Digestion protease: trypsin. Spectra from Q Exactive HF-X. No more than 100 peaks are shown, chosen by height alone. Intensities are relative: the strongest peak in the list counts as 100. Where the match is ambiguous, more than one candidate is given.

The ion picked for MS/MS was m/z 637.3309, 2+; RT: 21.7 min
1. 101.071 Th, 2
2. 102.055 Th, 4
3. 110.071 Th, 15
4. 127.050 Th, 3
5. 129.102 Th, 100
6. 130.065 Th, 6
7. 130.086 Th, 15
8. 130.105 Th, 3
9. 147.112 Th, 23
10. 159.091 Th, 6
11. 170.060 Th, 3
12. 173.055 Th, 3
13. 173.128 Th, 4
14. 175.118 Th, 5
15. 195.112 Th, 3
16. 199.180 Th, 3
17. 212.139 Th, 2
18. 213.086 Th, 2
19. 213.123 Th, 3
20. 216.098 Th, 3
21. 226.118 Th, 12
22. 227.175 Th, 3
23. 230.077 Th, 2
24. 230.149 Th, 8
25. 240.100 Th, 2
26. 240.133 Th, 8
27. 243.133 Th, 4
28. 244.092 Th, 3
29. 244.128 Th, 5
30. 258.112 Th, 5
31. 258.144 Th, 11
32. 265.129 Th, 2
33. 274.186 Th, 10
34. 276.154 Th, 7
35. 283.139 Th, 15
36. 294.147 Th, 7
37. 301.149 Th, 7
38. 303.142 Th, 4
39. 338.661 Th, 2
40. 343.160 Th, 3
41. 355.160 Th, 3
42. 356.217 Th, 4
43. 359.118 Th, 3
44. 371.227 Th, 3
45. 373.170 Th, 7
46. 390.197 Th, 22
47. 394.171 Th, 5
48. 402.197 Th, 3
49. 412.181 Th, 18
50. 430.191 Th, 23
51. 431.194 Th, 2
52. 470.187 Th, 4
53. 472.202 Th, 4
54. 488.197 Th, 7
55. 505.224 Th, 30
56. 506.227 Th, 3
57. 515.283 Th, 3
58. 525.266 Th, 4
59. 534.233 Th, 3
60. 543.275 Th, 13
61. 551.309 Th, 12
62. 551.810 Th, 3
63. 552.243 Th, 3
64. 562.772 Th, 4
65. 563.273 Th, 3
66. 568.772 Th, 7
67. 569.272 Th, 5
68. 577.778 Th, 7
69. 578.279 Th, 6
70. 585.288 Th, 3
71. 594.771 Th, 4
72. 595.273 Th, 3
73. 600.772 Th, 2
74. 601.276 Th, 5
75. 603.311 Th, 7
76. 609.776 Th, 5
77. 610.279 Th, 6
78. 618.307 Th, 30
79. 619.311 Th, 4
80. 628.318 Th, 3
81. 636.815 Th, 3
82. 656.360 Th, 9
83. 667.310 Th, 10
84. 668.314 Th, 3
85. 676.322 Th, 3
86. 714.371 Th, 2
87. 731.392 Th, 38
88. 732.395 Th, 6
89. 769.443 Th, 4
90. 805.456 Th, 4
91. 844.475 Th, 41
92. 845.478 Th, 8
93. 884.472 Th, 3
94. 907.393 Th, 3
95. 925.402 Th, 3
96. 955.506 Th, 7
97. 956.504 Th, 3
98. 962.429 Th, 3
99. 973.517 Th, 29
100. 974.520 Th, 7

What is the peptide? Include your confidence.
GDKELLIDNEK - high

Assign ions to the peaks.
imm(E) (102.06), y1-H2O (129.10), y1-NH3 (130.09), y1-H2O isotope (130.11), y1 (147.11), b2 (173.06), internal-LL-CO (199.18), internal-NE-CO (216.10), internal-LL (227.18), internal-DN (230.08), internal-EL (243.13), internal-NE (244.09), internal-DK (244.13), y2-H2O (258.14), y2 (276.15), b3-H2O (283.14), b3 (301.15), internal-IDN (343.16), internal-ELL (356.22), internal-DNE (359.12), internal-KEL (371.23), y3-NH3 (373.17), y3 (390.20), a4 (402.20), b4-H2O (412.18), b4 (430.19), b4 isotope (431.19), internal-IDNE (472.20), y4-NH3 (488.20), y4 (505.22), y4 isotope (506.23), a5 (515.28), b5-H2O (525.27), b5 (543.28), y9 2+ (551.31), y9 2+ isotope (551.81), y5-NH3 (601.28), y5 (618.31), y5 isotope (619.31), b6 (656.36), y6-NH3 (714.37), y6 (731.39), y6 isotope (732.40), b7 (769.44), y7 (844.48), y7 isotope (845.48), b8 (884.47), y8-H2O (955.51), y8-H2O isotope (956.50), y8 (973.52), y8 isotope (974.52)